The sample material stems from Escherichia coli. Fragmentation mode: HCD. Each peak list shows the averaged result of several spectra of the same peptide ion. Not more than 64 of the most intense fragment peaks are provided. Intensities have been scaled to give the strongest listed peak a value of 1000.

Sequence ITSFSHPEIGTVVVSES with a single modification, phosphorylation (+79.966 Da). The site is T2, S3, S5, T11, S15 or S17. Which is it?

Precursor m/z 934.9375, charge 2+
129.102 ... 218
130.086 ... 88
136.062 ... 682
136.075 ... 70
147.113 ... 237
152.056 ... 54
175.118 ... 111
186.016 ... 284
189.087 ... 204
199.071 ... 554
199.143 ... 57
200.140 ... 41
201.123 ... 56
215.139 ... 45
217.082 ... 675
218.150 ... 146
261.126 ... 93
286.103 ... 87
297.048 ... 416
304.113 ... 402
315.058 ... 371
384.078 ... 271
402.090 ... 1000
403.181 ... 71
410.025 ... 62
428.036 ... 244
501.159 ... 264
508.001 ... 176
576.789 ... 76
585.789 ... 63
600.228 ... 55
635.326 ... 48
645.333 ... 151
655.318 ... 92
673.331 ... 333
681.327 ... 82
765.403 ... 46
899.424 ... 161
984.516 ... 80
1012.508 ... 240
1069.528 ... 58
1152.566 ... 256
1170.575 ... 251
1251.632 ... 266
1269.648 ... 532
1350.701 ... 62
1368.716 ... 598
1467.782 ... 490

So it is S17: ITSFSHPEIGTVVVSES(ph). y1+ at 186.016 and y2+ at 315.058 will fit S17 but will not fit S15. The ion evidence from y3+ at 402.090, b12+ at 1269.648 and b13+ at 1368.716 matches a modified S17 and not a modification on T11. Agreement with y3+ at 402.090, b12+ at 1269.648 and b13+ at 1368.716 is found for S17 but not for S5.

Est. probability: 95%
Alternative assignments: ITSFSHPEIGTVVVS(ph)ES, 5%
Peak assignments, taking the likeliest candidate:
y1+	186.016
int TS	189.087
int VV	199.143
int TV	201.123
b2+	215.139
y2-H3PO4+	217.082
y2-H2O+	297.048
y3-H3PO4+	304.113
y2+	315.058
y3-H2O+	384.078
y3+	402.090
y4-H3PO4+	403.181
y4+	501.159
b11-H2O++	576.789
b11++	585.789
y5+	600.228
b12++	635.326
a6+	645.333
b6-H2O+	655.318
b6+	673.331
b8+	899.424
a9+	984.516
b9+	1012.508
b10+	1069.528
b11-H2O+	1152.566
b11+	1170.575
b12-H2O+	1251.632
b12+	1269.648
b13-H2O+	1350.701
b13+	1368.716
b14+	1467.782